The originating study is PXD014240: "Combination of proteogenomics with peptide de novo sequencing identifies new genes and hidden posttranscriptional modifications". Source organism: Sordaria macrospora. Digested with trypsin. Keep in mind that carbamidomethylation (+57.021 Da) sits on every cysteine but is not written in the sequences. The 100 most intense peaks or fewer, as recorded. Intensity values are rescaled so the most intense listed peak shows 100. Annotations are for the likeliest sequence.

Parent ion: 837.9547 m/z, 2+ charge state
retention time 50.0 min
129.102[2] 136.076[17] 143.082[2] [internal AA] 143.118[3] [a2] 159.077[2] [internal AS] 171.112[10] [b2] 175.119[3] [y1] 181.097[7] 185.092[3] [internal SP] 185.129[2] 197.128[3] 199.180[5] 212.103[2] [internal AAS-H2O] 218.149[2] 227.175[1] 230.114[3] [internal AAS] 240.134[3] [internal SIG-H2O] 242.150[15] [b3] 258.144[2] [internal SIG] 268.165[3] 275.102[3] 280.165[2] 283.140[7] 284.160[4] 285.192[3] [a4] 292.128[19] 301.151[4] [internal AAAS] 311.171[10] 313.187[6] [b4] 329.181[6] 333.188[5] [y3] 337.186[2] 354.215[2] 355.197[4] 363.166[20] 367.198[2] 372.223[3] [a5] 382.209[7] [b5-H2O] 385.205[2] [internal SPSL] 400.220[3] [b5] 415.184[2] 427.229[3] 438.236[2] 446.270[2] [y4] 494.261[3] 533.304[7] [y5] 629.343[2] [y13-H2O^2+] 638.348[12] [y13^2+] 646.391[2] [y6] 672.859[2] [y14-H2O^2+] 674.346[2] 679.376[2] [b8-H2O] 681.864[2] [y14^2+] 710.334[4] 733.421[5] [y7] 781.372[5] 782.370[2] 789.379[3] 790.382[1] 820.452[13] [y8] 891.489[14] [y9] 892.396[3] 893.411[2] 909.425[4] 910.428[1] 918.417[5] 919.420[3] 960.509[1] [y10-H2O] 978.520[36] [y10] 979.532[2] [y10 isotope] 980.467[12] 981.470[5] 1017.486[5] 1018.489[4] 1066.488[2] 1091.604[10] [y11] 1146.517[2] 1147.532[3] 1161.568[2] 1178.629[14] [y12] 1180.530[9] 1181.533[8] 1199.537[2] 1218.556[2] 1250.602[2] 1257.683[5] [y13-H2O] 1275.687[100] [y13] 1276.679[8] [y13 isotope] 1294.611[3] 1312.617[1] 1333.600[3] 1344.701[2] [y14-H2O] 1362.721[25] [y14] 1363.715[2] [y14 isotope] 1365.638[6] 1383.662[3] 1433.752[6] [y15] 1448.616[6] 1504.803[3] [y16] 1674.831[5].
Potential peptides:
#1 VAAASPSLSASSISIGTR: 99%
Calculated monoisotopic mass: 1673.8948 Da; Matched intensity: 59%; Cleavages seen: 15 of 17; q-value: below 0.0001; Protein: Uncharacterized protein (SMACR_07974, A0A8S8ZUF5); Location: 870-887; Organism: Sordaria macrospora; Residues whose order the peaks leave open: V1-A2, G16-T17